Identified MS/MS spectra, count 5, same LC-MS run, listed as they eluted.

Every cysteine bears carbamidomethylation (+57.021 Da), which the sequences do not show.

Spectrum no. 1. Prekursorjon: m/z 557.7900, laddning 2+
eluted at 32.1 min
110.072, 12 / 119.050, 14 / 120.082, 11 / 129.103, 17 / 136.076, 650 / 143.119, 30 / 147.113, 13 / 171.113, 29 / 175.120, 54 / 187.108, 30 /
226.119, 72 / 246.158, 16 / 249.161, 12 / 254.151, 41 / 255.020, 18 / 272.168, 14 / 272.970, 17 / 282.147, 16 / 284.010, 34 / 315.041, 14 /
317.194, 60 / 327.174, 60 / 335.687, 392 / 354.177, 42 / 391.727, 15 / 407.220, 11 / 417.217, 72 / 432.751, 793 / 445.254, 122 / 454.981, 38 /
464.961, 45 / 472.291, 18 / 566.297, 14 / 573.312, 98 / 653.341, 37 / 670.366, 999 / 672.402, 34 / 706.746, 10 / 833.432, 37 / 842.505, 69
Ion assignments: 175.12 [y1]; 246.16 [y2]; 317.19 [y3]; 445.25 [y4]; 573.31 [y5]; 670.37 [y6]; 335.69 [y6^2]; 833.43 [y7]; 417.22 [y7^2]; 282.15 [b3]; 653.34 [y6-NH3]; 327.17 [y6-NH3^2]; 254.15 [a3]; 143.12 [int. GL-CO]; 171.11 [int. GL]; 226.12 [int. PQ]; 354.18 [int. PQQ]; 136.08 [immonium Y]
Best match: (-17.03)-QGLYPQQAAR
Confidence in the match: 0.99
Taxon: Homo sapiens
Order taken from the database: Q1-L3

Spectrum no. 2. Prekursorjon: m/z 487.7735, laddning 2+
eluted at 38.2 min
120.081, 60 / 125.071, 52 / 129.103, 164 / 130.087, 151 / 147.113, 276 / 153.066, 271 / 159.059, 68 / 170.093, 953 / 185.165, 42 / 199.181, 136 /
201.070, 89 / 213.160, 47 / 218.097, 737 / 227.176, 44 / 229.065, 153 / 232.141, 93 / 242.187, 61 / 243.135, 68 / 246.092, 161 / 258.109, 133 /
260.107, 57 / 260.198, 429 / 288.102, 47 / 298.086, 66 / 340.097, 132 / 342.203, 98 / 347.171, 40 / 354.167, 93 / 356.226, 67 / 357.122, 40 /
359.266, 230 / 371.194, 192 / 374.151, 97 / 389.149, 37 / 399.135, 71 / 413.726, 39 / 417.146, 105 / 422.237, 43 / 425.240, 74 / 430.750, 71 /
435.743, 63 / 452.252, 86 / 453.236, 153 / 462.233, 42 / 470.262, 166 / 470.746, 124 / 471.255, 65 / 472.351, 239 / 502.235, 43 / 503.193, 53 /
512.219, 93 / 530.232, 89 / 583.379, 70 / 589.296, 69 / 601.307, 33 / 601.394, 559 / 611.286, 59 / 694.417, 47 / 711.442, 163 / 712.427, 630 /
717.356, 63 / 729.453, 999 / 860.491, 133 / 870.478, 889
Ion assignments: 147.11 [y1]; 260.20 [y2]; 359.27 [y3]; 472.35 [y4]; 601.39 [y5]; 729.45 [y6]; 860.49 [y7]; 430.75 [y7^2]; 246.09 [b2]; 374.15 [b3]; 503.19 [b4]; 129.10 [y1-H2O]; 130.09 [y1-NH3]; 242.19 [y2-H2O]; 583.38 [y5-H2O]; 711.44 [y6-H2O]; 712.43 [y6-NH3]; 356.23 [y6-H2O^2]; 422.24 [y7-NH3^2]; 229.07 [b2-NH3]; 357.12 [b3-NH3]; 218.10 [a2]; 185.17 [int. LV-CO]; 213.16 [int. LV]; 243.14 [int. EL]; 258.11 [int. QE]; 260.11 [int. MQ]; 342.20 [int. ELV]; 371.19 [int. QEL]; 389.15 [int. MQE]; 470.26 [int. QELV]; 502.24 [int. MQEL]
Best match: NMQELVLK
Confidence in the match: 0.99
Taxon: Homo sapiens
Order taken from the database: none

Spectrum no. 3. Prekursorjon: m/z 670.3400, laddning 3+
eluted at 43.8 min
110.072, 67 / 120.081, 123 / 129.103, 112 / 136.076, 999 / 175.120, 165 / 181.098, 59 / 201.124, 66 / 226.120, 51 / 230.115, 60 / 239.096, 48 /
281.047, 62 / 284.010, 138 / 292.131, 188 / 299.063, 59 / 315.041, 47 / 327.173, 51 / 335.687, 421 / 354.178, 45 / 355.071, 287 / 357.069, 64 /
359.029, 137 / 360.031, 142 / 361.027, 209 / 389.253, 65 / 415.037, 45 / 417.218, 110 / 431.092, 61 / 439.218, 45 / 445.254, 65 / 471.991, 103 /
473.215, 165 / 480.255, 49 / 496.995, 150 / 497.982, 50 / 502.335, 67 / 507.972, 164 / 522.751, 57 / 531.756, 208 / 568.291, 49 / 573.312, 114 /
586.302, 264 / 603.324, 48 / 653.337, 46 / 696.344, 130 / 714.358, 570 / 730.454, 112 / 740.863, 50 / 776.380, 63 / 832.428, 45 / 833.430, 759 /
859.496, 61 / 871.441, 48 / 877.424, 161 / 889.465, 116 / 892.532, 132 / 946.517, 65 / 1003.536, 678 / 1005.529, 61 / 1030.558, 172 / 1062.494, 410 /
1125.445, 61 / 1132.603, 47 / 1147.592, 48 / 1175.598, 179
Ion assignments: 175.12 [y1]; 445.25 [y4]; 573.31 [y5]; 335.69 [y6^2]; 833.43 [y7]; 417.22 [y7^2]; 946.52 [y8]; 1003.54 [y9]; 473.22 [b4]; 586.30 [b5]; 714.36 [b6]; 877.42 [b7]; 439.22 [b7^2]; 1062.49 [b9]; 531.76 [b9^2]; 1175.60 [b10]; 653.34 [y6-NH3]; 327.17 [y6-NH3^2]; 568.29 [b5-H2O]; 696.34 [b6-H2O]; 522.75 [b9-H2O^2]; 1147.59 [a10]; 226.12 [int. PQ]; 292.13 [int. QY]; 354.18 [int. PQQ]; 110.07 [immonium H]; 120.08 [immonium F]; 136.08 [immonium Y]
Best match: HSTFLQYQGLYPQQAAR selected as M+1
Confidence in the match: 0.90
Taxon: Homo sapiens
Order taken from the database: H1-F4, Q14-A16

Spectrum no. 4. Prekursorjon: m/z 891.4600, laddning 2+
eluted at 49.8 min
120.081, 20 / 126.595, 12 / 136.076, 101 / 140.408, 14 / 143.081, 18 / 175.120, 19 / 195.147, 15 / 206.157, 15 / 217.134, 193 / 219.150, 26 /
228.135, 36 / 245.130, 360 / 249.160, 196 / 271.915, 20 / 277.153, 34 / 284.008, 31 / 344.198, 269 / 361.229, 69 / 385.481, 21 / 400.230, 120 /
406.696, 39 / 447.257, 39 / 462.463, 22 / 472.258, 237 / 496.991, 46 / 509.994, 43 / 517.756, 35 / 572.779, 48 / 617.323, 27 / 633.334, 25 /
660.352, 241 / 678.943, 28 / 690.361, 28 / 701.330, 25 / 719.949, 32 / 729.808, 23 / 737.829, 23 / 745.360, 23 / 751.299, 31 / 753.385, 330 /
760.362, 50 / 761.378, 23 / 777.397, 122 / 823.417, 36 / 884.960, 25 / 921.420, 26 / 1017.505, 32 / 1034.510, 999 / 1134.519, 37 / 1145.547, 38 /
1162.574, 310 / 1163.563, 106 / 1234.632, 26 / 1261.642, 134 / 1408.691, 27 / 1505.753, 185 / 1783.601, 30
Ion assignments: 175.12 [y1]; 400.23 [y3]; 660.35 [y5]; 823.42 [y6]; 1034.51 [y8]; 517.76 [y8^2]; 1162.57 [y9]; 1261.64 [y10]; 1408.69 [y11]; 1505.75 [y12]; 753.39 [y12^2]; 277.15 [b2]; 1145.55 [y9-NH3]; 249.16 [a2]; 217.13 [int. PF-CO]; 228.14 [int. VQ]; 245.13 [int. PF]; 344.20 [int. PFV]; 472.26 [int. PFVQ]; 120.08 [immonium F]; 136.08 [immonium Y]
Best match: YIPFVQPNYPYPQR
Confidence in the match: 0.99
Taxon: Homo sapiens
Order taken from the database: Y1-I2, P7-N8, P10-Y11, P12-Q13

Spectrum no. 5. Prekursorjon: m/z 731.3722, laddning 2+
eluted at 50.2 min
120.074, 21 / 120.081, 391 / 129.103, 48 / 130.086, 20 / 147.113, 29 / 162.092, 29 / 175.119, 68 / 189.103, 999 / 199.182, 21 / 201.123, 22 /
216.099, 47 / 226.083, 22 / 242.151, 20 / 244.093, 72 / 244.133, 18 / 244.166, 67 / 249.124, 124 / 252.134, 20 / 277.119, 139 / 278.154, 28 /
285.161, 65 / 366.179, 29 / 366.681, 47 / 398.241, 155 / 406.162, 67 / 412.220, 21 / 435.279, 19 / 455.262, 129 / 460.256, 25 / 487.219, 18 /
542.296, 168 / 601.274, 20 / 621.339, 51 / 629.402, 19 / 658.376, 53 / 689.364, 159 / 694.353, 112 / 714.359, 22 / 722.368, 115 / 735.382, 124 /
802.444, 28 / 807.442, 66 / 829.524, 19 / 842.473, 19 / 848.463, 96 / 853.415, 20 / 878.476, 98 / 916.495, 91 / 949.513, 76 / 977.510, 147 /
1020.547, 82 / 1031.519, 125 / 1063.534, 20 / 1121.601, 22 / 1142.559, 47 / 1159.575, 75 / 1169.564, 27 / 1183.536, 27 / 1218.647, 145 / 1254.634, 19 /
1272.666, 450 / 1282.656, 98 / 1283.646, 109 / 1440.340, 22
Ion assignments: 147.11 [y1]; 244.17 [y2]; 398.24 [y4]; 455.26 [y5]; 542.30 [y6]; 689.36 [y7]; 802.44 [y8]; 916.50 [y9]; 1031.52 [y10]; 1159.58 [y11]; 1272.67 [y12]; 129.10 [y1-H2O]; 130.09 [y1-NH3]; 1142.56 [y11-NH3]; 285.16 [b2-H2O]; 162.09 [a1]; 722.37 [precursor-H2O^2]; 252.13 [int. PGP]; 120.08 [immonium F]
Best match: (+42.01)-FLQDNLFSGPGPK
Confidence in the match: 0.90
Taxon: Homo sapiens
Order taken from the database: P10-G11

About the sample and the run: In terms of species, the sample is from Homo sapiens. MS2 fragmentation method: HCD.